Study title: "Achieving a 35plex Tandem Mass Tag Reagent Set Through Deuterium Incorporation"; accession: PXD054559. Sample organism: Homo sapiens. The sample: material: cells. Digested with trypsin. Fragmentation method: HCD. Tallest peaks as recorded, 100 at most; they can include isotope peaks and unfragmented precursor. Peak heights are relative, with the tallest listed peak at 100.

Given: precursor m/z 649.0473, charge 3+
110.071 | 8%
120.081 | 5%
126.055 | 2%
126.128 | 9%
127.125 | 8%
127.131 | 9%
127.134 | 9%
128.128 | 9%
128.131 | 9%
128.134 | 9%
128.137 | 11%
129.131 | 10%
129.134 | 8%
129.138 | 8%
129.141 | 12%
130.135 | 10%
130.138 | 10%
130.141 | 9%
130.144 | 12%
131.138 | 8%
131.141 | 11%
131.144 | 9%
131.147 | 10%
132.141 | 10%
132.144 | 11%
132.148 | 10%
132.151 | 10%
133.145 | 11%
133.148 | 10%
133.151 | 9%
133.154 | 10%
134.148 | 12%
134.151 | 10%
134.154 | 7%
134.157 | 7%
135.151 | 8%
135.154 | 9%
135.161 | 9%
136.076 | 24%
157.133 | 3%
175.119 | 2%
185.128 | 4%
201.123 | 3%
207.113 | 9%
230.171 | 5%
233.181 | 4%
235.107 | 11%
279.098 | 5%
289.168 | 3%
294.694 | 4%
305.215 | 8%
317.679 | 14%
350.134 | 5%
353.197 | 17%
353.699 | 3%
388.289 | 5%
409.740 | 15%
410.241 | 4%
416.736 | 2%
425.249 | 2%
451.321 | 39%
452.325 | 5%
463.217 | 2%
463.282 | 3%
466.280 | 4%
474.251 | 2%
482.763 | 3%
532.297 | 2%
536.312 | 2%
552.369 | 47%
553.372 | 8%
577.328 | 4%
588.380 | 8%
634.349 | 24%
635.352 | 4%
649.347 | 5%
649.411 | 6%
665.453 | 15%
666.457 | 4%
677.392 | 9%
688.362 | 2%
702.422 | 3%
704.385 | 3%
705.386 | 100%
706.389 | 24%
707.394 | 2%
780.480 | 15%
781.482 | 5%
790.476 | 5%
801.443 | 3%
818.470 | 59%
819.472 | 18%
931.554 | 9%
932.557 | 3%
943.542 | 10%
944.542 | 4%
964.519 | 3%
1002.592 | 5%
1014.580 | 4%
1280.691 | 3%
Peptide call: [+304.2071]-SANGAILAYDITK[+304.2071]
Confidence: 0.99
Runners-up: none close
PTMs: a TMTpro tag on the N-terminus and a TMTpro tag on K13; Chemical formula: C75[13C]14H147N17[15N]4O26; Calculated mass: 1944.1177 Da; Intensity explained: 85%; Source protein: Ras-related protein Rab-43 (RAB43, Q86YS6); Position in protein: 90-102
Fragment matches:
reporter: 126.128
reporter: 127.125
reporter: 127.131
reporter: 127.134
reporter: 128.128
reporter: 128.131
reporter: 128.134
reporter: 128.137
reporter: 129.131
reporter: 129.134
reporter: 129.138
reporter: 129.141
reporter: 130.135
reporter: 130.138
reporter: 130.141
reporter: 130.144
reporter: 131.138
reporter: 131.141
reporter: 131.144
reporter: 131.147
reporter: 132.141
reporter: 132.144
reporter: 132.148
reporter: 132.151
reporter: 133.145
reporter: 133.148
reporter: 133.151
reporter: 133.154
reporter: 134.148
reporter: 134.151
reporter: 134.154
reporter: 134.157
reporter: 135.151
reporter: 135.154
reporter: 135.161
Imm-Y: 136.076
int AI-CO: 157.133
int AI: 185.128
int AY-CO: 207.113
int AY: 235.107
int YD: 279.098
cleaved tag: 305.215
int AYD: 350.134
y1+: 451.321
y1+ isotope: 452.325
int LAYD: 463.217
b2+: 463.282
y2+: 552.369
y2+ isotope: 553.372
b3+: 577.328
b4+: 634.349
b4+ isotope: 635.352
y3+: 665.453
y3+ isotope: 666.457
a5+: 677.392
b5-NH3+: 688.362
b5+: 705.386
b5+ isotope: 706.389
b5+ 2nd isotope: 707.394
y4+: 780.480
y4+ isotope: 781.482
a6+: 790.476
b6-NH3+: 801.443
b6+: 818.470
b6+ isotope: 819.472
b7+: 931.554
b7+ isotope: 932.557
y5+: 943.542
y5+ isotope: 944.542
b8+: 1002.592
y6+: 1014.580
b10+: 1280.691